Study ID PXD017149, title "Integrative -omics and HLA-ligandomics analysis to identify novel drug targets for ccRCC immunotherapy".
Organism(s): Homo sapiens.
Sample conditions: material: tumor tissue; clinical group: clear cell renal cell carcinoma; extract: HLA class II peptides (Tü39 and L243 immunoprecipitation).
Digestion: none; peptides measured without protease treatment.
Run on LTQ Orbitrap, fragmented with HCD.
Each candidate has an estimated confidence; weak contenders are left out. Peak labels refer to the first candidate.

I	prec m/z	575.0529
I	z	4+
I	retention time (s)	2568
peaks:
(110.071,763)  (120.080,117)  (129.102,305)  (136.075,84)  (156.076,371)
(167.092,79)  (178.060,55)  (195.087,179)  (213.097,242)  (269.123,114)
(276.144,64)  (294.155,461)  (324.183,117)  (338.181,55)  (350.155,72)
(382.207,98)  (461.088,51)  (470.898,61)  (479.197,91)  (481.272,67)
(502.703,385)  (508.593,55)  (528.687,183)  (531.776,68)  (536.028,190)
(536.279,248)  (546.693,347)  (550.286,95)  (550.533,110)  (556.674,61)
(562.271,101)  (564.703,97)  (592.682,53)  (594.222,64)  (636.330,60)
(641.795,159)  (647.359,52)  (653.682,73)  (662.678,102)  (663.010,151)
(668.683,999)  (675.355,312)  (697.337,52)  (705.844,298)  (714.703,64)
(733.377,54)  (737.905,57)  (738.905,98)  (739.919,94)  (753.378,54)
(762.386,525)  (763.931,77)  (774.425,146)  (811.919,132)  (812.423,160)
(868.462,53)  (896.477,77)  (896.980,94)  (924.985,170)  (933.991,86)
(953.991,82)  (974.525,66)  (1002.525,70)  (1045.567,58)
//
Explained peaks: y1+ 156.076; y2+ 213.097; y3+ 350.155; y4+ 479.197; y5+ 594.222; y11++ 641.795; y12++ 705.844; y12+++ 470.898; y13++ 762.386; y13+++ 508.593; y14++ 811.919; y15++ 868.462; y17++ 953.991; y17+++ 636.330; y18++ 1002.525; y18+++ 668.683; y19++++ 536.028; y20+++ 733.377; y20++++ 550.286; b3+ 294.155; b6+ 562.271; b7+ 675.355; b7++ 338.181; b8+ 774.425; b18++ 974.525; b20+++ 714.703; y2-H2O+ 195.087; y12-NH3++ 697.337; y13-H2O++ 753.378; b3-H2O+ 276.144; a2+ 129.102; a7+ 647.359; int PGN 269.123; int PGNL 382.207; int PGNLV 481.272; Imm-H 110.071; Imm-F 120.080; y19++++ isotope 536.279; y20++++ isotope 550.533; y14++ isotope 812.423
Likeliest peptide: VGHPGNLVIKQRFSGIDEHGH
Probability: 99%
Calculated mass: 2296.1825 Da; Mass error: -0.0 ppm; Bond coverage: 14 of 20; Protein's organism: Homo sapiens; Residues the ladder does not order: G5-N6, Q11-I16